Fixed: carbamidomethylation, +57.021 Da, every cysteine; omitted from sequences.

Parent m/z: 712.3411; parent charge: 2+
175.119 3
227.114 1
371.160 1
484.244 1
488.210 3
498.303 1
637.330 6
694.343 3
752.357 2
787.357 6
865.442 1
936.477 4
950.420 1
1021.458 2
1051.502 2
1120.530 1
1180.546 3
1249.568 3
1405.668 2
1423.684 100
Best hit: SREDAIDYAVER
Match confidence: 99%
Lower-ranked matches: -
Formula: C59H94N18O23
Cleavages seen: 10 of 11
Matched peaks: 1423.684 [p], 787.357 [b7], 637.330 [y5], 936.477 [y8], 488.210 [b4], 1180.546 [y10], 175.119 [y1], 1249.568 [b11], 1021.458 [b9], 1051.502 [y9], 752.357 [y6], 950.420 [b8], 227.114 [b2-17], 865.442 [y7], 1120.530 [b10]

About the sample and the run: The digesting enzyme was trypsin. Instrument | Orbitrap Exploris 480.